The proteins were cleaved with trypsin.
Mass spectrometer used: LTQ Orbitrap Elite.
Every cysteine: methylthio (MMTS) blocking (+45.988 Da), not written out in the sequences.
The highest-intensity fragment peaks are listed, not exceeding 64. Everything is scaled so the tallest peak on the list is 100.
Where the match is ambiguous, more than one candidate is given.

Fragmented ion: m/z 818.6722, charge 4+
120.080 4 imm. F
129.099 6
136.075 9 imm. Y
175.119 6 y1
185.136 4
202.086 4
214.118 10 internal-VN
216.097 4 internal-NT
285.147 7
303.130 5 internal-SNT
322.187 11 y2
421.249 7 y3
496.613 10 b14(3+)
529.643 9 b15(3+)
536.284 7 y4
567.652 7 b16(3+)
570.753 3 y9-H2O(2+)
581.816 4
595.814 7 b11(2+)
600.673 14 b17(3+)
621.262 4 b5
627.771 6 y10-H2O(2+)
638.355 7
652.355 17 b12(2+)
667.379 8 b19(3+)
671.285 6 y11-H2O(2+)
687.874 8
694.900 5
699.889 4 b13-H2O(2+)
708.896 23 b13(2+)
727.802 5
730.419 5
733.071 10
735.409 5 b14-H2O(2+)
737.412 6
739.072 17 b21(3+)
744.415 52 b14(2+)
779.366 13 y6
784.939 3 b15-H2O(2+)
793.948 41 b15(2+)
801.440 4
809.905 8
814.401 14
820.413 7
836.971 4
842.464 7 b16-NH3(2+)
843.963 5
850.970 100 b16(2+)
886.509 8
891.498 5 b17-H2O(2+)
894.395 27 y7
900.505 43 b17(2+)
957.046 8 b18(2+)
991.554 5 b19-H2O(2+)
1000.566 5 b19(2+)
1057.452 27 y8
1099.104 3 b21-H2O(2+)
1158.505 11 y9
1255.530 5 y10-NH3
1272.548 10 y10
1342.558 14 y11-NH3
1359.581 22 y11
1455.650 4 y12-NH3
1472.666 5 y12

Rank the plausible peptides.
1) SDRFDKLGTGLLLAVNVLSNTYDNEDVFR (99%)

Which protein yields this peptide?
GLOBIN domain-containing protein (HPBE_LOCUS21819, A0A183GH14), residues 82 to 110 (not unique: other genes encoding it, 3).

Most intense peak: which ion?
At m/z 850.970: b16(2+), corresponding to the first 16 residues (SDRFDKLGTGLLLAVN), charge 2+.